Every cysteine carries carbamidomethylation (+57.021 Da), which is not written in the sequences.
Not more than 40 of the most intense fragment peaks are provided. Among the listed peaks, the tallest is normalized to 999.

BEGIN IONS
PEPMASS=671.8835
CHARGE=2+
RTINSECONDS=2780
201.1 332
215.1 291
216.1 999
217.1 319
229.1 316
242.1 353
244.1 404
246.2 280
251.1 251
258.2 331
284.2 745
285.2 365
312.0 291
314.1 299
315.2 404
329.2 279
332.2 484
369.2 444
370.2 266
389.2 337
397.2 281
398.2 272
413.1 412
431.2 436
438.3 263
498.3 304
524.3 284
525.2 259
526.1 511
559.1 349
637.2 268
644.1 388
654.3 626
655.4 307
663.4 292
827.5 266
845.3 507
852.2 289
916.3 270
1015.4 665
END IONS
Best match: TNLGIQVIEEVK, 0.90
Chemical formula: C59H103N15O20
Error: +1.5 ppm
Explained intensity: 17%
Cleavages seen: 3 of 11
Protein: Sporulation initiation inhibitor protein Soj (soj, P37522)
Protein positions: 190-201
Species: Bacillus subtilis
Neutral mass: 1341.752 Da
Fragment ions: 246.2 -> y(2); 216.1 -> b(2); 329.2 -> b(3); 827.5 -> y(7)-NH3; 312.0 -> b(3)-NH3; 369.2 -> b(4)-NH3

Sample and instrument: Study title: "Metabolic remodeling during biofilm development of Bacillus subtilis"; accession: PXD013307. The sample derives from Bacillus subtilis subsp. subtilis NCIB 3610 = ATCC 6051 = DSM 10. Experimental condition: strain: NCIB 3610; material: pellicle biofilm cells; time: 28 h. The digest was prepared with trypsin. Method used for fragmentation: HCD. Low-resolution MS/MS; allow 0.5 m/z on fragment masses.